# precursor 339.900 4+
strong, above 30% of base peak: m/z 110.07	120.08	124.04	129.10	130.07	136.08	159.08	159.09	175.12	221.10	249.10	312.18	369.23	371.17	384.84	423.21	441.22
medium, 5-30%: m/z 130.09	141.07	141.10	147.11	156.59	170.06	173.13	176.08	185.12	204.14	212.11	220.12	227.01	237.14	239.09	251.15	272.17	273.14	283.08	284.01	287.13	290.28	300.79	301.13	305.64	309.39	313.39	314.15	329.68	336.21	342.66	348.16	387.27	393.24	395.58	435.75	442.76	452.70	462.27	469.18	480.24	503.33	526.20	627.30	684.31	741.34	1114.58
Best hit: DAQ[Deamidated]HYGGWEHR
Probability: 90%
Next best: DAQHYGGWEHR as its M+1 isotope 5%
Modified residues: deamidation on Q3
Molecular formula: C59H77N19O19
Share of listed intensity explained: 48%
Measured neutral mass: 1355.571 Da
Ions assigned under the best match:
* 110.07 = H immonium
* 136.08 = Y immonium
* 156.59 = y2++
* 159.08 = a2+
* 159.09 = W immonium
* 175.12 = y1+
* 212.11 = y3-H2O++
* 273.14 = int. HY-CO
* 301.13 = int. HY
* 305.64 = y4-NH3++
* 312.18 = y2+
* 314.15 = y4++
* 371.17 = y6++
* 423.21 = y3-H2O+
* 441.22 = y3+
* 452.70 = y7++
* 627.30 = y4+
* 741.34 = y6+

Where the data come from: The sample originates from Homo sapiens. The enzyme used for digestion was trypsin. Fragmentation mode: HCD.